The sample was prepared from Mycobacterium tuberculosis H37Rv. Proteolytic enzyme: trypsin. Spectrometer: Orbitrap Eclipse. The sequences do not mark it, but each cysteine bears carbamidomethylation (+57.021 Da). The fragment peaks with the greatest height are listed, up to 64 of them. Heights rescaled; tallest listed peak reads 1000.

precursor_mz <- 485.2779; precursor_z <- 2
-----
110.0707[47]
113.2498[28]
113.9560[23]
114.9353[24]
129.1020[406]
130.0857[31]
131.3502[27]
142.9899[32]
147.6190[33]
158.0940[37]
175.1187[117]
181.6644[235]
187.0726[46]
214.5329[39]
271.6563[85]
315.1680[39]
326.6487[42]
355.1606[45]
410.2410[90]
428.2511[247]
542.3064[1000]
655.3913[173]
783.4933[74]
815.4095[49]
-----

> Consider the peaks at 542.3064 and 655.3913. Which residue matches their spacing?
The gap amounts to 113.0849; the matching residue is leucine or isoleucine (L/I) at residue mass 113.0841.

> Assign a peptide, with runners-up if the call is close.
GEKLPAAQR
Assignment confidence: confident, 99%

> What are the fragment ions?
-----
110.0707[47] ?
113.2498[28] ?
113.9560[23] ?
114.9353[24] ?
129.1020[406] ?
130.0857[31] ?
131.3502[27] ?
142.9899[32] ?
147.6190[33] ?
158.0940[37] y1-17
175.1187[117] y1
181.6644[235] ?
187.0726[46] b2
214.5329[39] ?
271.6563[85] y5^2
315.1680[39] b3
326.6487[42] ?
355.1606[45] ?
410.2410[90] b4-18
428.2511[247] b4
542.3064[1000] y5
655.3913[173] y6
783.4933[74] y7
815.4095[49] ?
-----

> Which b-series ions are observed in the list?
b2, b3 and b4.

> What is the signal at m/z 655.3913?
The annotation at m/z 655.3913 is y6, which stands for the last 6 residues (LPAAQR), charge 1+.

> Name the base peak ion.
m/z 542.3064 is identified as y5, representing the last 5 residues (PAAQR), charge 1+.